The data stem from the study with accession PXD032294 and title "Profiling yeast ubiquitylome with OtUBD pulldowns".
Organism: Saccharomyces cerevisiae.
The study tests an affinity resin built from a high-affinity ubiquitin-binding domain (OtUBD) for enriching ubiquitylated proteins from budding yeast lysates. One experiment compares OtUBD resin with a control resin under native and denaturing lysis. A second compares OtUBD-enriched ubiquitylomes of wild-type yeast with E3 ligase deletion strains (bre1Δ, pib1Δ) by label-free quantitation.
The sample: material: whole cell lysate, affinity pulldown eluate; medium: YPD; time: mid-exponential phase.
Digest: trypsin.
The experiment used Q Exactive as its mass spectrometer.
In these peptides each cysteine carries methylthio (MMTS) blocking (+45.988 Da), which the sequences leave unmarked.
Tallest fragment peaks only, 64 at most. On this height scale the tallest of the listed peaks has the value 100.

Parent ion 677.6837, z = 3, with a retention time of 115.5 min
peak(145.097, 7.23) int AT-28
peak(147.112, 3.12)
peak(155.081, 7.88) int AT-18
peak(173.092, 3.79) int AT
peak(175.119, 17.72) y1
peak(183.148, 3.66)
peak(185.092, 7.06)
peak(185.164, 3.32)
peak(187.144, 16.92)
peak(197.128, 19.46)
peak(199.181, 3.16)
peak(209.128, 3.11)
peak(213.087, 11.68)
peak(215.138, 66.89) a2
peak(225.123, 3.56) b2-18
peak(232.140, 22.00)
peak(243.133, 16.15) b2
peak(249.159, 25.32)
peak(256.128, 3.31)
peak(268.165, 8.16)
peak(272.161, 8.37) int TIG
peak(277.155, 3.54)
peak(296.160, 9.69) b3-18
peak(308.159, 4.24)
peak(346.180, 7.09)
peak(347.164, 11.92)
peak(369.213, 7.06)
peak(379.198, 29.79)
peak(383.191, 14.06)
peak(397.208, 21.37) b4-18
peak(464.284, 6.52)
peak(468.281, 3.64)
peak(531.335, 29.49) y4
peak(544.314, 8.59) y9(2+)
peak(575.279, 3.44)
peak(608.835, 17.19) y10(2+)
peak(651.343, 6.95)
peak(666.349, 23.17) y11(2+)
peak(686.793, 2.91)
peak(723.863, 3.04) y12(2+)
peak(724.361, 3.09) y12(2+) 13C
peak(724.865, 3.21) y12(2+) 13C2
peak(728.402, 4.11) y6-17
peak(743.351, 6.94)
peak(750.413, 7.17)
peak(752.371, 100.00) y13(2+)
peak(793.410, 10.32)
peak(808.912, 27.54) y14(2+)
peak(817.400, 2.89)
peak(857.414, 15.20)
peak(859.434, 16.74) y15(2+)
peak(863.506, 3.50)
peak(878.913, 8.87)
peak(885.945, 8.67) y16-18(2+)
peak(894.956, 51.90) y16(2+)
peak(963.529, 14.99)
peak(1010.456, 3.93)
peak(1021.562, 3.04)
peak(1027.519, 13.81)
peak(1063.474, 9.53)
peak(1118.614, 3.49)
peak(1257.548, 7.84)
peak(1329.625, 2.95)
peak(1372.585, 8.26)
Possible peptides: {"EIATIGDDETQIVDTVRR": "99%"}
Modifications: none
Theoretical neutral mass: 2030.0280 Da
Species: Saccharomyces cerevisiae
Measured neutral mass: 2030.029 Da
Order taken from the database: E1-I2, T10-D14, T15-R17